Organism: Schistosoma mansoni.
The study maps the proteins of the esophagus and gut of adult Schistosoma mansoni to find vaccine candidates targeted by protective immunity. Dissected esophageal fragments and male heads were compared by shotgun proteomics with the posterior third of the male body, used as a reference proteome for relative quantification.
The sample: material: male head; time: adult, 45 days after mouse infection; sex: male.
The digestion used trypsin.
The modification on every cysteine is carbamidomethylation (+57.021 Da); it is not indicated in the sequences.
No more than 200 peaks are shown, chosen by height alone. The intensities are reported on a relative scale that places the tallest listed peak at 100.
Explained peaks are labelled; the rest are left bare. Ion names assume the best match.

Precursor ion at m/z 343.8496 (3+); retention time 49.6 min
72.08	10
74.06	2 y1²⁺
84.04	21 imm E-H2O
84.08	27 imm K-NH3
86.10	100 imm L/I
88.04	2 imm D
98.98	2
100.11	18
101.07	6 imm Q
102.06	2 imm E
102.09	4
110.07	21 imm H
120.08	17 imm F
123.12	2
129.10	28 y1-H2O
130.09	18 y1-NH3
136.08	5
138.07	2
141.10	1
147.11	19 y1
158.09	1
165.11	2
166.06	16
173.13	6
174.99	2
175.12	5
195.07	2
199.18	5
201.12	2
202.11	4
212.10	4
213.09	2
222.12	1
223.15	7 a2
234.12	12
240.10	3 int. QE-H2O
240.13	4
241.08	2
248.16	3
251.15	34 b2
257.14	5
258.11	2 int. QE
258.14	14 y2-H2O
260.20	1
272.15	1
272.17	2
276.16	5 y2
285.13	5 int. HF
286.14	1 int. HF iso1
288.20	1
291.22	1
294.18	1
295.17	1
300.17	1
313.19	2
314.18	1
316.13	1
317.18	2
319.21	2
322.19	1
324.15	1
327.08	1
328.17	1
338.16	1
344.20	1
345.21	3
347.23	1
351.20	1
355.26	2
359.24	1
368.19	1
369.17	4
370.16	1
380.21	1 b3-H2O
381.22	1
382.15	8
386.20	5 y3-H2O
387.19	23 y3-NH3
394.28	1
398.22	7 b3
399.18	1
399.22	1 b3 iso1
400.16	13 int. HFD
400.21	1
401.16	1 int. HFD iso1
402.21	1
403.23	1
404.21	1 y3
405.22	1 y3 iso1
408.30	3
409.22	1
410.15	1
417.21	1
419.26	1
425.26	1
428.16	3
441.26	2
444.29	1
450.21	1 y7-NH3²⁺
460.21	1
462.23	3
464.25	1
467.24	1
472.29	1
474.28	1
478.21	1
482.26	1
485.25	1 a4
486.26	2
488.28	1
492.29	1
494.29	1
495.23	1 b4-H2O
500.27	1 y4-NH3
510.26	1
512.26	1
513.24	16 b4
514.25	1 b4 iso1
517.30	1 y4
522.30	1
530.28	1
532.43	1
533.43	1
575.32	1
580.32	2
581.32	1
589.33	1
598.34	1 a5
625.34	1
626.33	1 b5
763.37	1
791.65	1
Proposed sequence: IHFDLQEK
ID confidence: 0.99
Runners-up: none in contention
Molecular formula: C47H72N12O14 | Theoretical neutral mass: 1028.5291 Da | Mass error: -2.1 ppm | Matched intensity: 68% | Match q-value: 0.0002 | Protein match: Voltage-dependent anion-selective channel protein 1 (G4VN15) | Position in protein: 52-59 | Taxon: Schistosoma mansoni